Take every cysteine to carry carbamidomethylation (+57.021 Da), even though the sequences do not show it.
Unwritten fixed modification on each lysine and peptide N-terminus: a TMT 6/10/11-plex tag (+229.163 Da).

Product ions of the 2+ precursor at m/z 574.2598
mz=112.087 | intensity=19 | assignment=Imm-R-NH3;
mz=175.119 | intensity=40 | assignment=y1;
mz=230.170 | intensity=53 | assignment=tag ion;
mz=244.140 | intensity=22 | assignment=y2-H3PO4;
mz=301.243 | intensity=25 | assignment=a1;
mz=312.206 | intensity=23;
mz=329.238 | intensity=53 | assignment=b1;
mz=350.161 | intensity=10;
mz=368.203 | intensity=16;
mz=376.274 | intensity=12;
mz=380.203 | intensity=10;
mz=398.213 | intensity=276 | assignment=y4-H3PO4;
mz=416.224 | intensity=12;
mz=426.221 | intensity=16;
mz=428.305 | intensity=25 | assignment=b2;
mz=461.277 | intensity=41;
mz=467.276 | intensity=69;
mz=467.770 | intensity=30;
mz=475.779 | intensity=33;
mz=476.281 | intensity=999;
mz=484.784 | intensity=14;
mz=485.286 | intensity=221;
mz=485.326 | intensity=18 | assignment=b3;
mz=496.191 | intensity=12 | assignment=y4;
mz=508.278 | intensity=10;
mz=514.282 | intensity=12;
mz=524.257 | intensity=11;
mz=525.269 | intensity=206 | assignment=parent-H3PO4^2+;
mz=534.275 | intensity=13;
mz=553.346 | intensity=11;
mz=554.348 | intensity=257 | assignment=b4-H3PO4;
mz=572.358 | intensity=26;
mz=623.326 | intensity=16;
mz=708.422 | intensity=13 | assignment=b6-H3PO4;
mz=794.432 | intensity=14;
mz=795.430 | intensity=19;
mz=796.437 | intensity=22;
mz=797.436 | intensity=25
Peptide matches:
1. VVGS[Phospho]PGS[Phospho]R, probability 99%
PTMs: phosphorylation on S4 and phosphorylation on S7
Molecular formula: C39[13C]4H77N12[15N]O19P2
Calculated monoisotopic mass: 1146.5038 Da
Intensity explained: 38%
Precursor neutral mass: 1146.505 Da
Order taken from the database: P5-S7

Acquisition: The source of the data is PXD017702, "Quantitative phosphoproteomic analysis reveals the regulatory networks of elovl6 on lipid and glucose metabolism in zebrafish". The specimen is from Danio rerio. The sample: material: liver; extract: IMAC phosphopeptide enrichment; tmt mix: wild type and elovl6 knockout livers. Enzyme: trypsin. Peptides were fragmented with HCD and the spectra were recorded on Q Exactive Plus.